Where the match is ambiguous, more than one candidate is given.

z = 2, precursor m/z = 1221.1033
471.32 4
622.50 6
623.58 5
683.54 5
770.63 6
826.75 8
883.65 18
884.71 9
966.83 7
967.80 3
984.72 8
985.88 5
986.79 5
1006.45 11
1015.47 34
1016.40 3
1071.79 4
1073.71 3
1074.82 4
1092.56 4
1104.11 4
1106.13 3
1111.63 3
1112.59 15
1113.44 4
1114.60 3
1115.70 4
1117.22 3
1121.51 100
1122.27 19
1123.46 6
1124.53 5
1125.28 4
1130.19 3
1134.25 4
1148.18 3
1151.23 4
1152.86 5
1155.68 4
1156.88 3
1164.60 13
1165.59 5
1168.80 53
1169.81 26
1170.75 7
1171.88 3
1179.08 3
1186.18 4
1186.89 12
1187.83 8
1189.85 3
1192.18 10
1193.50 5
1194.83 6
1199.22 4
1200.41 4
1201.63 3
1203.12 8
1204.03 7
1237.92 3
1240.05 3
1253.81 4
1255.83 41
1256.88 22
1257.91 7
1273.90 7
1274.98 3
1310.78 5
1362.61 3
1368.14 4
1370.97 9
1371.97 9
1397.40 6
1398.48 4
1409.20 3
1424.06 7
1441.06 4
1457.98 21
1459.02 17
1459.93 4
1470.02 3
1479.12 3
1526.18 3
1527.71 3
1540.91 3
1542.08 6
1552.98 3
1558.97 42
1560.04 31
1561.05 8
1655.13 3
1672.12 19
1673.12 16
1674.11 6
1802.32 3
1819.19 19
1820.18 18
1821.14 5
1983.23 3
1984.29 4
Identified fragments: {"y5+": 622.50, "y7+": 826.75, "y8+": 883.65, "y11+": 1168.80, "y12+": 1255.83, "y15+": 1558.97, "y16+": 1672.12, "y17+": 1819.19, "y19++": 1015.47, "y21++": 1121.51, "b6+": 623.58, "b7+": 770.63, "b11+": 1186.89, "b12+": 1273.90, "b17+": 1673.12, "b18+": 1820.18, "b19+": 1983.23, "y12-H2O+": 1237.92, "y19-H2O++": 1006.45, "y9+ or b9+": 984.72, "b13+ or y13+": 1370.97, "y14+ or b14+": 1457.98, "y8+ isotope": 884.71, "y11+ isotope": 1169.81, "b11+ isotope": 1187.83, "y12+ isotope": 1256.88, "b12+ isotope": 1274.98, "y15+ isotope": 1560.04, "b17+ isotope": 1674.11, "b18+ isotope": 1821.14, "b19+ isotope": 1984.29}
Leading candidate: ISPDPIFLTSDSPSTGGFYAVNR - almost certain, 99%
Molecular formula: C110H165N27O36; Share of listed intensity explained: 62%; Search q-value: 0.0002; Residues the ladder does not order: I1-S2, P3-D4, P5-I6, T9-D11, P13-T15, A20-R23

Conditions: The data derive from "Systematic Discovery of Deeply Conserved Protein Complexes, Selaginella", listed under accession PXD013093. organism=Selaginella moellendorffii. Sample conditions: run type: fraction series; material: green tissue; extract: native protein extract, size exclusion chromatography; fraction: SEC fraction 06. Enzyme used for proteolysis: trypsin. Spectrometer: Orbitrap Fusion Lumos. Low-resolution MS/MS; allow 0.5 m/z on fragment masses.